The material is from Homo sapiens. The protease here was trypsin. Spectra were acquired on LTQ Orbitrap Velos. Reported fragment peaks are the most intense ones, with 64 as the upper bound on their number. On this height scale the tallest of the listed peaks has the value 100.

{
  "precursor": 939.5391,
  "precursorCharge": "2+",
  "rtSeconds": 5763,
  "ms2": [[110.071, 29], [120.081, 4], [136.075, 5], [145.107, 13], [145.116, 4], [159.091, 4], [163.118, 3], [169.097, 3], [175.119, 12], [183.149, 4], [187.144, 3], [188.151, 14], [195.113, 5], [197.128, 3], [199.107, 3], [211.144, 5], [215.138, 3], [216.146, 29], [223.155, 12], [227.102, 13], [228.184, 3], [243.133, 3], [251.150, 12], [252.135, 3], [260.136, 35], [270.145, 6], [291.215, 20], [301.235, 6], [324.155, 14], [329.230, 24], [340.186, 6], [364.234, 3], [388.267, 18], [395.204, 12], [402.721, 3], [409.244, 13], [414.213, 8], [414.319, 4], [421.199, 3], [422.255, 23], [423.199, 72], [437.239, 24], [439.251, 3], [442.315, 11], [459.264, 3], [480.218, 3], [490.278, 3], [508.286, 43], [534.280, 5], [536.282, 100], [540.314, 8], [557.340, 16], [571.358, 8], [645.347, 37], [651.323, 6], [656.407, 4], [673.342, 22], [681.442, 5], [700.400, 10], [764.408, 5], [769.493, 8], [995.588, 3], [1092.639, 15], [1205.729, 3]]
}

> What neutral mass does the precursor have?
From (m/z − 1.00728) × 2 we get 1877.064 Da.

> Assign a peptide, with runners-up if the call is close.
(+144.10)-DYLHLPPEIVPATLR - 99%

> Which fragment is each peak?
110.071: imm. H
136.075: imm. Y
145.107: cleaved tag
169.097: internal PA
175.119: y1
183.149: internal LP-CO
187.144: internal TL-CO
195.113: internal PP
197.128: internal VP
199.107: internal PE-CO
211.144: internal LP
215.138: internal TL
223.155: internal LH-CO
227.102: internal PE
243.133: internal EI
251.150: internal LH
252.135: internal PAT-H2O
260.136: b1
270.145: internal PAT
324.155: internal PPE
340.186: internal PEI
364.234: internal LHL
395.204: a2
414.213: internal YLH
423.199: b2
437.239: internal LPPE
439.251: internal PEIV
508.286: a3
536.282: b3
540.314: y5-NH3
557.340: y5
645.347: a4
656.407: y6
673.342: b4
769.493: y7
995.588: y9
1092.639: y10
1205.729: y11

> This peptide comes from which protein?
Small ribosomal subunit protein eS10 (RPS10, P46783), residues 81 to 95.

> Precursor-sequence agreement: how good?
The calculated m/z comes out at 939.5339, for an error of +5.5 ppm.